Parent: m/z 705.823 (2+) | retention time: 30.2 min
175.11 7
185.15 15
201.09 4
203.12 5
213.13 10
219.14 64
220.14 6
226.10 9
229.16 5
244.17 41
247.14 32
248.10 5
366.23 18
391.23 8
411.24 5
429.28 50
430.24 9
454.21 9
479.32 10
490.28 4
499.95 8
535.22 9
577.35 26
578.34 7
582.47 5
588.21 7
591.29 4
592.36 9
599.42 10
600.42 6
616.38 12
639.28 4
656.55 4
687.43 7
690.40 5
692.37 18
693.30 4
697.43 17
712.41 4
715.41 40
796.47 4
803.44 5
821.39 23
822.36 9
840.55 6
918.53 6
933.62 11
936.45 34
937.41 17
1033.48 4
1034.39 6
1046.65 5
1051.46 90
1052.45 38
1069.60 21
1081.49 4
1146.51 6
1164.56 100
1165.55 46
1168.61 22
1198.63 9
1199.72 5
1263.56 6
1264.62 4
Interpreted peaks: y1 +R at 175.11, y3 +SE at 391.23, y4 +V at 490.28, y5 +S at 577.35, y6 +D at 692.37, y7 +E at 821.39, y7^2 at 411.24, y8 +D at 936.45, y9 +D at 1051.46, y10 +I at 1164.56, y11 +V at 1263.56, b2 +FV at 247.14, y7-H2O at 803.44, y8-H2O at 918.53, y9-H2O at 1033.48, y9-NH3 at 1034.39, y10-H2O at 1146.51, b2-H2O at 229.16, a2 at 219.14, y5+i at 578.34, y6+i at 693.30, y7+i at 822.36, y8+i at 937.41, y9+i at 1052.45, y10+i at 1165.55, y11+i at 1264.62
Match: FVIDDEDSVSER (near certain)
Molecular formula: C59H91N15O25 | Calculated monoisotopic mass: 1409.6311 Da | Explained intensity: 57% | Backbone bonds with an ion: 10 of 11

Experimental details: Recorded for this sample: organism: enrichment culture (Acetobacterium wieringae and Comamonas sp.); material: cells; medium: H2/bicarbonate minimal medium; treatment: no isoprene; time: 10 days. Proteolytic enzyme: trypsin. Spectra were acquired by HCD fragmentation; the instrument was Orbitrap Fusion Lumos. The fragment scans are low resolution (about ±0.5 m/z).